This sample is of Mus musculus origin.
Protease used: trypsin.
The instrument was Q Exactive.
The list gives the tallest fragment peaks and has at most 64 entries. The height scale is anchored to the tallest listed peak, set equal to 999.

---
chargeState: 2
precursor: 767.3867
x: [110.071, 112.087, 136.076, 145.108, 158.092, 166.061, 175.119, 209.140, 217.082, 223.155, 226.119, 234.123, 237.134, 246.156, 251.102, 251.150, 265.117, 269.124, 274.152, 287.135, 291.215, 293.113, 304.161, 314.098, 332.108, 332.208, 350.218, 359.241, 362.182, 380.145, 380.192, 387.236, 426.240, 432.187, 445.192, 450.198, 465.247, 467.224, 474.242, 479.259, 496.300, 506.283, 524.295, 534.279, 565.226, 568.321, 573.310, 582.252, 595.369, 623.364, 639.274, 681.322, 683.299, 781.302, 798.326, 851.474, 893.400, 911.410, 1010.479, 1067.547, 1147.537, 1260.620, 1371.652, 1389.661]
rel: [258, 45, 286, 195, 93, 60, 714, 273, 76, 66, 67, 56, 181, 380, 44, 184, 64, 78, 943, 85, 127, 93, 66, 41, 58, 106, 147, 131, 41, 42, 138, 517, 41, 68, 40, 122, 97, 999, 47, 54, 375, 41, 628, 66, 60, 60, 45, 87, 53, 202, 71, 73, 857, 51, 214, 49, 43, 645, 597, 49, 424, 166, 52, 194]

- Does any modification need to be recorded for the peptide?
  Yes, record an iTRAQ 4-plex tag on the N-terminus.

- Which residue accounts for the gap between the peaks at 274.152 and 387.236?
  The spacing comes out at 113.084. That corresponds to leucine or isoleucine (L/I), residue mass 113.084.

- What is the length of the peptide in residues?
  11 residues long.

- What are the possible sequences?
  1. (+144.10)-EIHVLDTDYER, 99%

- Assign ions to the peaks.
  {"y3": 467.224, "b1": 274.152, "y5": 683.299, "y1": 175.119, "y7": 911.410, "b3": 524.295, "y8": 1010.479, "b2": 387.236, "y9": 1147.537, "a1": 246.156, "a3": 496.300, "imm. Y": 136.076, "HV-CO internal": 209.140, "imm. H": 110.071, "y6": 798.326, "b4": 623.364, "cleaved tag": 145.108, "IH internal": 251.150, "HV internal": 237.134, "y10": 1260.620, "IHV internal": 350.218, "a2": 359.241, "y3-NH3": 450.198, "HVLD internal": 465.247, "YE internal": 293.113, "y1-NH3": 158.092, "y4": 582.252, "y2-NH3": 287.135, "DT internal": 217.082, "IH-CO internal": 223.155, "y2": 304.161, "b8²⁺": 534.279, "YE-CO internal": 265.117, "y4-NH3": 565.226, "DTD internal": 332.108, "a4": 595.369, "y6-NH3": 781.302, "b6": 851.474, "b8": 1067.547, "imm. R-NH3": 112.087, "y7-H2O": 893.400, "TDY internal": 380.145, "DTD-H2O internal": 314.098, "b3-H2O": 506.283, "b6²⁺": 426.240, "LDTD internal": 445.192}